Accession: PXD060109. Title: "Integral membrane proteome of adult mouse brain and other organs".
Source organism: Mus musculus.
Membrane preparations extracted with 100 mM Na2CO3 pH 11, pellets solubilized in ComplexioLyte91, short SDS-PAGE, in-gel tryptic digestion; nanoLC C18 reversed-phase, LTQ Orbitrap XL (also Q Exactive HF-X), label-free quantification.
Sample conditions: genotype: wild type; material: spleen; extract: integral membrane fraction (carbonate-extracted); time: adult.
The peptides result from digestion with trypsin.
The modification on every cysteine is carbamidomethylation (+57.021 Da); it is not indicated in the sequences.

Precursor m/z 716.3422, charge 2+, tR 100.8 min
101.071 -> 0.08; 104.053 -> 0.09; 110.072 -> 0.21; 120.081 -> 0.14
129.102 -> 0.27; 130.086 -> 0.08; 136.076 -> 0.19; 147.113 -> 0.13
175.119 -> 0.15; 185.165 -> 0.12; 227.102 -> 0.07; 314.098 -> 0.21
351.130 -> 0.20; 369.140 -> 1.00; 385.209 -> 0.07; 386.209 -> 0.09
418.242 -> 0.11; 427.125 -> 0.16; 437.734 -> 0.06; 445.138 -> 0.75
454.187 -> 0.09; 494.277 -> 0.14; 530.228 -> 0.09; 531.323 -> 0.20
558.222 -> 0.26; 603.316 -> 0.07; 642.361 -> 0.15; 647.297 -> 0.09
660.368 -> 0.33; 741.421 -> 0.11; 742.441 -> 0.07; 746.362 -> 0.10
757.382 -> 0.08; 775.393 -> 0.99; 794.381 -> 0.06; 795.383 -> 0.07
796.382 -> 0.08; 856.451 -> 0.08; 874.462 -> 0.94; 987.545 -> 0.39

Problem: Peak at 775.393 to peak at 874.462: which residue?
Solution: For a gap of 99.069, the match is valine (V), with residue mass 99.068.

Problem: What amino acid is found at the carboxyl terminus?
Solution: K, that is, lysine.

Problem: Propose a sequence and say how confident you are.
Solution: (-17.03)-QDSMLVDELRDK
Confidence: almost certain, 99%

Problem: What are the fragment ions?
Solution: 101.071 is imm Q | 104.053 is imm M | 129.102 is y1-18 | 130.086 is y1-17 | 147.113 is y1 | 314.098 is b3 | 418.242 is y3 | 427.125 is b4-18 | 437.734 is y7^2 | 445.138 is b4 | 494.277 is y8^2 | 530.228 is a5 | 531.323 is y4 | 558.222 is b5 | 603.316 is y10^2 | 642.361 is y5-18 | 660.368 is y5 | 757.382 is y6-18 | 775.393 is y6 | 856.451 is y7-18 | 874.462 is y7 | 987.545 is y8

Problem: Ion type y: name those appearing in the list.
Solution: y1, y3, y4, y5, y6, y7, y8 and y10.

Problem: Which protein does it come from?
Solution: Eosinophil peroxidase (Epx, P49290), residues 533 to 544.